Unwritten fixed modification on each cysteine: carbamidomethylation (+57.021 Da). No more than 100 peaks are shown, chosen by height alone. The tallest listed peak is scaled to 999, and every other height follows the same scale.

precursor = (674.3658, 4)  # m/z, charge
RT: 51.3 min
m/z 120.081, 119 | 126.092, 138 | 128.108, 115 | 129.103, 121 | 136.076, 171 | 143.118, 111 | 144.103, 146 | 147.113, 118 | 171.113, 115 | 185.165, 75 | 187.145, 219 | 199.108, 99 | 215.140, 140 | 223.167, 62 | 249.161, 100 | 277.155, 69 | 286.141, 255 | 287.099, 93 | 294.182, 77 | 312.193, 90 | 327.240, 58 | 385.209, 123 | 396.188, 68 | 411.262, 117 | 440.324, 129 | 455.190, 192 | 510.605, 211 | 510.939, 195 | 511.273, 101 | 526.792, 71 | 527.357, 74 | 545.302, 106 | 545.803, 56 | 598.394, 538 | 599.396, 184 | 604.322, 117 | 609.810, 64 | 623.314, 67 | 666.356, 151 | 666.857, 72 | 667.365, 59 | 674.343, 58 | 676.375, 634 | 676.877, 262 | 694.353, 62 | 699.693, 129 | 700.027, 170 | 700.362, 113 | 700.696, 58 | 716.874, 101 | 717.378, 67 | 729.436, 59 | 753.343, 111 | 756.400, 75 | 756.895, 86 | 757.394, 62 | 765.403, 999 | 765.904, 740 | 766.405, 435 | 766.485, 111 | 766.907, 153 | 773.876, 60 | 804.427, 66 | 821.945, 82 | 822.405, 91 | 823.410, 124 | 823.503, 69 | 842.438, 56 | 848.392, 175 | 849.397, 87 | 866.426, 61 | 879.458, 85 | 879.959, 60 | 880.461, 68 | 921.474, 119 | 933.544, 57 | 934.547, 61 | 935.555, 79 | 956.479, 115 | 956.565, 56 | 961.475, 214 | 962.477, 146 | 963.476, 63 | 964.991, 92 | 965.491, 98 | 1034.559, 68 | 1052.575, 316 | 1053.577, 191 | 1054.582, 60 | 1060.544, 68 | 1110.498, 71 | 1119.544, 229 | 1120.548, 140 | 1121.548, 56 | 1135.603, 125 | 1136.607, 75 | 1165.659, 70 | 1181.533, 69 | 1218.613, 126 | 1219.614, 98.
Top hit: KVVISAPAGNDLPTIVYNTNHETLK
Confidence in the match: 0.99
Modified residues: none
Monoisotopic mass: 2693.4388 Da
Precursor error: -1.8 ppm
Cleavages seen: 17 of 24
Order not shown by the fragments: K1-V3, P7-A8, T19-N20, H21-L24
Marked peaks:
129.103 → y(1)-H2O
136.076 → immonium Y
147.113 → y(1)
171.113 → internal-PT-CO
187.145 → internal-TI-CO
199.108 → internal-PT
215.140 → internal-TI
287.099 → internal-GND
294.182 → internal-LPT-H2O
312.193 → internal-LPT
327.240 → b(3)
411.262 → internal-PTIV
440.324 → b(4)
455.190 → internal-PAGND
510.605 → y(13)³⁺
510.939 → y(13)³⁺ 13C
511.273 → y(13)³⁺ 13C2
526.792 → b(11)²⁺
527.357 → b(5)
598.394 → b(6)
599.396 → b(6) 13C
609.810 → y(10)²⁺
666.356 → y(11)²⁺
666.857 → y(11)²⁺ 13C
699.693 → y(19)³⁺
700.027 → y(19)³⁺ 13C
700.362 → y(19)³⁺ 13C2
700.696 → y(19)³⁺ 13C3
716.874 → y(12)²⁺
717.378 → y(12)²⁺ 13C
756.400 → y(13)-H2O²⁺
756.895 → y(13)-NH3²⁺
757.394 → y(13)-NH3²⁺ 13C
765.403 → y(13)²⁺
765.904 → y(13)²⁺ 13C
766.405 → y(13)²⁺ 13C2
766.485 → b(8)
766.907 → y(13)²⁺ 13C3
821.945 → y(14)²⁺
823.503 → b(9)
842.438 → y(7)
879.458 → y(15)²⁺
879.959 → y(15)²⁺ 13C
880.461 → y(15)²⁺ 13C2
956.479 → y(8)
964.991 → y(17)²⁺
965.491 → y(17)²⁺ 13C
1034.559 → b(20)²⁺
1052.575 → b(11)
1053.577 → b(11) 13C
1054.582 → b(11) 13C2
1119.544 → y(9)
1120.548 → y(9) 13C
1121.548 → y(9) 13C2
1165.659 → b(12)
1218.613 → y(10)
1219.614 → y(10) 13C

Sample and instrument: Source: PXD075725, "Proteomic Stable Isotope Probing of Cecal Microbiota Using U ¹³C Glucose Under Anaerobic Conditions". The sample: organism: mouse cecal microbiota; treatment: 100% U-13C glucose labelling; medium: deoxygenated M9 medium with 0.3 g/L sodium thioglycolate; setting: anaerobic incubation. The sample was digested using trypsin. The peptide ions were fragmented by HCD; the mass spectrometer was Orbitrap Fusion Lumos.